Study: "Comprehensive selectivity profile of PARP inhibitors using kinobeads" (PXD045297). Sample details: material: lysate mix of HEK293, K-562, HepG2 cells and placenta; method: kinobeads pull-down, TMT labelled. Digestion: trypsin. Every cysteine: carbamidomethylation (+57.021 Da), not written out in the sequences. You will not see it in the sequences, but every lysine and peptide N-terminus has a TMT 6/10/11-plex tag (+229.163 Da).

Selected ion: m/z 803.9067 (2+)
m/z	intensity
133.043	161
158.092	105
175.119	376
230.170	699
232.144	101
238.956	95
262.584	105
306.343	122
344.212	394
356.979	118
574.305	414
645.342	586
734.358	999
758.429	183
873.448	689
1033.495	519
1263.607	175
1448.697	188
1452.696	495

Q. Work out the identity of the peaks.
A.
175.119 y1
232.144 y2
734.358 y6
1263.607 y11
344.212 b1
574.305 b3
645.342 b4
758.429 b5
873.448 b6
1033.495 b7
158.092 y1-NH3
133.043 C(cam) immonium
230.170 tag ion

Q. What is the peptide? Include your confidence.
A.
- NTEAIDCITQGR 99%

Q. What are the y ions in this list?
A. y1, y2, y6 and y11.

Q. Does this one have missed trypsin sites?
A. No missed cleavages.

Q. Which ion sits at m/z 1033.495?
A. m/z 1033.495 is due to b7, that is, the first 7 residues (NTEAIDC), charge 1+.

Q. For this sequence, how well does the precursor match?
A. +0.3 ppm, based on a calculated m/z of 803.9065.